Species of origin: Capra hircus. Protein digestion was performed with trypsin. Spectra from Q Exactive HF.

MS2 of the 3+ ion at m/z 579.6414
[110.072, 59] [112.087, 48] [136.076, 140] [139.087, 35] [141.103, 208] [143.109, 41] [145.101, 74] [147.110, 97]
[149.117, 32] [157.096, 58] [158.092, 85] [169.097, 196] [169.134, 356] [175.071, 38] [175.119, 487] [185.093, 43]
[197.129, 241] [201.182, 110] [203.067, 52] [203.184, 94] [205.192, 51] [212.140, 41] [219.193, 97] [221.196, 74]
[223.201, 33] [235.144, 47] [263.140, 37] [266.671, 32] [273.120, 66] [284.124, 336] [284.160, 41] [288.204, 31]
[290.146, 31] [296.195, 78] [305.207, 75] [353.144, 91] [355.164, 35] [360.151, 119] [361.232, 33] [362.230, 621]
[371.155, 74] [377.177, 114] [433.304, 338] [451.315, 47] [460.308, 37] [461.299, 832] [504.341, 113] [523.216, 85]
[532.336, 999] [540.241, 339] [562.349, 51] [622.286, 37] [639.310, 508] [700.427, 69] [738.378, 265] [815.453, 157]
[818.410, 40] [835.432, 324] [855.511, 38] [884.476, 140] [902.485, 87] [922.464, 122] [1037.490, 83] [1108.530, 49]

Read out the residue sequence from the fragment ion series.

Precursor at m/z 579.6414 and 3+, hence neutral mass 1735.902 Da.

The y series goes from the C-terminus, and its starting value is water plus a proton (19.018):
y1 175.119: +156.101 = R
y2 290.146: +115.027 = D
y3 377.177: +87.031 = S
y4 540.241: +163.064 = Y
y5 639.310: +99.069 = V
y6 738.378: +99.068 = V
y7 835.432: +97.054 = P
y8 922.464: +87.032 = S
y9 1037.490: +115.026 = D
y10 1108.530: +71.040 = A
Difference between MH+ and the last y ion: 628.38 = a stretch of undetermined residues

b series read N-terminus first; origin at a proton (1.007):
b1 362.230: +361.223 = G with the terminal +304.21
b2 461.299: +99.069 = V
b3 532.336: +71.037 = A
b5 700.427: +168.091 = a gap, perhaps A + P
b6 815.453: +115.026 = D
b7 902.485: +87.032 = S

From b 532.336, y 1108.530 and the neutral mass: 97.05 = P

Match = [+304.2054]-GVAPADSPVVYSDR, mass (calc.) = 1735.905 Da.

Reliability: 99%
What each peak is: 112.09 -> imm. R-17 | 136.08 -> imm. Y | 141.10 -> internal-AP-28 | 157.10 -> internal-SP-28 | 158.09 -> y1-17 | 169.10 -> internal-AP | 169.13 -> internal-PV-28 | 175.07 -> internal-DS-28 | 175.12 -> y1 | 185.09 -> internal-SP | 197.13 -> internal-PV | 203.07 -> internal-DS | 235.14 -> internal-VY-28 | 263.14 -> internal-VY | 273.12 -> y2-17 | 284.12 -> internal-PAD | 284.16 -> internal-SPV | 290.15 -> y2 | 296.20 -> internal-PVV | 355.16 -> internal-APAD | 360.15 -> y3-17 | 362.23 -> b1 | 371.16 -> internal-PADS | 377.18 -> y3 | 433.30 -> a2 | 461.30 -> b2 | 504.34 -> a3 | 523.22 -> y4-17 | 532.34 -> b3 | 540.24 -> y4 | 622.29 -> y5-17 | 639.31 -> y5 | 700.43 -> b5 | 738.38 -> y6 | 815.45 -> b6 | 818.41 -> y7-17 | 835.43 -> y7 | 884.48 -> b7-18 | 902.49 -> b7 | 922.46 -> y8 | 1037.49 -> y9 | 1108.53 -> y10